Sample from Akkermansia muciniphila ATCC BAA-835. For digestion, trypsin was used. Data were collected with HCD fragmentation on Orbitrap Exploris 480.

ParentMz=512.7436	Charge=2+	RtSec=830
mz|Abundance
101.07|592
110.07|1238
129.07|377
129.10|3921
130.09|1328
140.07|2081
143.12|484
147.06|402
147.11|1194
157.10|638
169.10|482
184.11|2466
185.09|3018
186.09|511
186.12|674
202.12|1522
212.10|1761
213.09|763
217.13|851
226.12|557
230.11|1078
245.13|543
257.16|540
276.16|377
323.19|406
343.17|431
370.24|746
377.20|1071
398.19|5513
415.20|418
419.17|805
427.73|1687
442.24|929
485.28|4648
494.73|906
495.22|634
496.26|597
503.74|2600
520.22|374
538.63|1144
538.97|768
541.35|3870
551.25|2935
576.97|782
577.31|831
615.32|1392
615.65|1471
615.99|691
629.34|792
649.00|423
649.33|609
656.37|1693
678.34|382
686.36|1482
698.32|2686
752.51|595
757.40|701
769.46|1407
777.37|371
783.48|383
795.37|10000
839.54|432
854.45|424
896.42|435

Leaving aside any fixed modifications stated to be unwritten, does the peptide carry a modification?
Yes. Mods: propionamide on C5.

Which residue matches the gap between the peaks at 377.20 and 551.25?
They sit 174.05 apart, and that matches cysteine (C) with propionamide (residue mass 174.05).

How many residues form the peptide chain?
A total of 8 residues.

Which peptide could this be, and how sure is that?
{"QTPFC[+71.0371]TEK": "90%"}

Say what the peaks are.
{"y(1)": 147.11, "y(2)": 276.16, "y(3)": 377.20, "y(4)": 551.25, "y(5)": 698.32, "y(6)": 795.37, "y(6)^2": 398.19, "y(7)": 896.42, "b(2)": 230.11, "y(1)-H2O": 129.10, "y(1)-NH3": 130.09, "y(6)-H2O": 777.37, "b(2)-H2O": 212.10, "b(2)-NH3": 213.09, "a(1)": 101.07, "a(2)": 202.12, "precursor-H2O^2": 503.74, "int. PFC[+71.0371]": 419.17, "int. TPFC[+71.0371]": 520.22}

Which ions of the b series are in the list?
b2.

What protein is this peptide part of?
Glycine dehydrogenase (decarboxylating) (gcvP, B2UNH4), residues 458 to 465.

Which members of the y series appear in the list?
y1, y2, y3, y4, y5, y6 and y7.